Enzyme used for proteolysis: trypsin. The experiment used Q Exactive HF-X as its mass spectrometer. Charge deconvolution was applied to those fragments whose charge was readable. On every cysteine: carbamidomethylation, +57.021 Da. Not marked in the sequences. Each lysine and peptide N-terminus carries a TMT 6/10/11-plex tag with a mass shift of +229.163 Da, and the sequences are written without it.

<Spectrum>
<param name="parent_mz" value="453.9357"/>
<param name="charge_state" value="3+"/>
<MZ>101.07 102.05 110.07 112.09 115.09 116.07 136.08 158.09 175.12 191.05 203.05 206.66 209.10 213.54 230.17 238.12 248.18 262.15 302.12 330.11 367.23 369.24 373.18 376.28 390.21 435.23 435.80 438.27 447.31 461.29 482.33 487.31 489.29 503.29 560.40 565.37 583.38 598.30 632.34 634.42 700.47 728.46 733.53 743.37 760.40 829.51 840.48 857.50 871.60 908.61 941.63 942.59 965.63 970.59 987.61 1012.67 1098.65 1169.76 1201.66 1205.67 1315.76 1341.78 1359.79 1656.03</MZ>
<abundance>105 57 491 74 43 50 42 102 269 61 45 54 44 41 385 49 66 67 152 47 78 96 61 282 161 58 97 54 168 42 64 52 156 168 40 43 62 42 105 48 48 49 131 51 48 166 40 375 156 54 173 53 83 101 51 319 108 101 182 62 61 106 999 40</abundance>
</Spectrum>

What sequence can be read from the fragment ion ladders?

At charge 3+, a precursor m/z of 453.9357 gives a neutral mass of 1358.785 Da.

Start at 19.018 (water plus a proton) and follow the y series from the C-terminus:
y1 175.12: +156.10 = R
y2 262.15: +87.03 = S
y3 390.21: +128.06 = Q
y4 503.29: +113.08 = L/I
y5 632.34: +129.05 = E
y6 760.40: +128.06 = Q
Step from the last y ion to MH+: 599.39 = an unread stretch

b fragments, read from the N-terminus, starting with one proton (1.007):
b? 728.46: +727.45 = an unread stretch
b? 857.50: +129.04 = E
b? 970.59: +113.09 = L/I
b? 1098.65: +128.06 = Q
Taking water and the last b ion from MH+ leaves 243.13 = possibly R + S (order not shown)

The steps fix [599.39]QELQSR, where a mass stands for residues that they leave open. Mass does not tell L from I, so L stands for either.

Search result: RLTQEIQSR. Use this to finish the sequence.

(tmt)-RLT accounts for the 599.39 gap (calc. 599.396).
Whole peptide: calculated 1358.783 Da, measured 1358.785.

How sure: 0.99
Ions assigned:
mz,ion
101.07,imm. Q
102.05,imm. E
112.09,imm. R-17
158.09,y1-17
175.12,y1
230.17,intact tag
262.15,y2
373.18,y3-17
390.21,y3
482.33,b2-17
503.29,y4
583.38,b3-17
632.34,y5
700.47,a4
728.46,b4
743.37,y6-17
760.40,y6
829.51,a5
840.48,b5-17
857.50,b5
942.59,a6
970.59,b6
1098.65,b7
1359.79,prec